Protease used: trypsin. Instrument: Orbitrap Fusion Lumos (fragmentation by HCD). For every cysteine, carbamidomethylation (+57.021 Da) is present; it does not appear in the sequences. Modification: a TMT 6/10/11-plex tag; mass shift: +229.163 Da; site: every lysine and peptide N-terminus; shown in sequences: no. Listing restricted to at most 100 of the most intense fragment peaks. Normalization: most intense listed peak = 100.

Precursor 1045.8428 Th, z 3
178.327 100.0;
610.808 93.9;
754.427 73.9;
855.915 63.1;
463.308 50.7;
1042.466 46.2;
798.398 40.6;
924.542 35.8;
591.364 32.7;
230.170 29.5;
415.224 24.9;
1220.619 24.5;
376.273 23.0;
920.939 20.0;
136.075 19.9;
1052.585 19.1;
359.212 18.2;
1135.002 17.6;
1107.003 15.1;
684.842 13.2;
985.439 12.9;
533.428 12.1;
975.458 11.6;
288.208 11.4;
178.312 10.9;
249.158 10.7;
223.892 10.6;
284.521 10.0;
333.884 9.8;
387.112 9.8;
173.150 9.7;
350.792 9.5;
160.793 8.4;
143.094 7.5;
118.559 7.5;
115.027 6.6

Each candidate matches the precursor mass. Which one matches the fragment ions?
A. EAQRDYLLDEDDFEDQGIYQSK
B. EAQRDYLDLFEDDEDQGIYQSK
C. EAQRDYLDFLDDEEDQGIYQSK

Choice C, EAQRDYLDFLDDEEDQGIYQSK.

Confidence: firm
Assignments: imm. Y 136.08, cleaved tag 230.17, b1 359.21, y1 376.27, b5^2 415.22, y2 463.31, y3 591.36, b8^2 610.81, y4 754.43, b11^2 798.40, b12^2 855.92, y6 924.54, b6-17 975.46, b15^2 1042.47, y7 1052.59, b17^2 1135.00, b8 1220.62